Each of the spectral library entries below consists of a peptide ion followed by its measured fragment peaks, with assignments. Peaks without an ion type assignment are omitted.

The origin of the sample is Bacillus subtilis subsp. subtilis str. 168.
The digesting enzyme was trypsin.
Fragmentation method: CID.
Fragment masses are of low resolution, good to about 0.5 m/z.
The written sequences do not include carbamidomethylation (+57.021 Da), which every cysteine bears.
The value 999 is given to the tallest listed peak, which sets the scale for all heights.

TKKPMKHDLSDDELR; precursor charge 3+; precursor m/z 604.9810
230.15, 97 [b2]
288.23, 158 [y2]
417.38, 166 [y3]
484.05, 121 [b8 2+]
528.72, 94 [y13 3+]
532.30, 154 [y4]
540.31, 126 [b9 2+]
550.51, 379 [y9 2+]
569.38, 148 [b5-NH3]
583.95, 157 [b10 2+]
586.45, 390 [b5]
714.43, 95 [b6]
728.59, 999 [y12 2+]
734.40, 111 [y6]
735.47, 49 [y6 M+1]
763.67, 325 [b13 2+]
792.66, 859 [y13 2+]
847.56, 226 [y7]
848.58, 45 [y7 M+1]
962.55, 122 [y8]
1099.66, 51 [y9]
Reliability: 99%

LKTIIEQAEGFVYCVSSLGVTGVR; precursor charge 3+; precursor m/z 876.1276
432.27, 272 [y4]
531.39, 203 [y5]
588.40, 999 [y6]
589.36, 178 [y6 M+1]
701.53, 294 [y7]
788.52, 401 [y8]
857.58, 453 [y9-H2O]
858.56, 507 [y9-NH3]
859.69, 158 [y9-NH3 M+1]
974.65, 362 [y10]
975.73, 175 [y10 M+1]
1011.30, 520 [b18-H2O 2+]
1020.28, 560 [b18 2+]
1134.74, 262 [y11]
1148.85, 652 [b21 2+]
1227.02, 473 [b23 2+]
1297.86, 213 [y12]
Reliability: 99%

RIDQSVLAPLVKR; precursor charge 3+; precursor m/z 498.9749
242.20, 27 [a2]
303.29, 30 [y2]
306.75, 530 [y5 2+]
341.32, 133 [b6-H2O 2+]
342.32, 174 [y6 2+]
350.27, 89 [b6 2+]
402.26, 101 [y3]
403.32, 26 [y3 M+1]
406.81, 200 [b7 2+]
433.47, 99 [b8-H2O 2+]
513.36, 34 [b4]
515.44, 79 [y4]
516.45, 31 [y4 M+1]
600.37, 206 [b5]
601.35, 48 [b5 M+1]
612.43, 999 [y5]
683.50, 281 [y6]
684.49, 89 [y6 M+1]
699.39, 544 [b6]
700.46, 179 [b6 M+1]
796.62, 202 [y7]
797.59, 93 [y7 M+1]
812.49, 206 [b7]
813.49, 87 [b7 M+1]
883.56, 187 [b8]
884.51, 82 [b8 M+1]
Reliability: 99%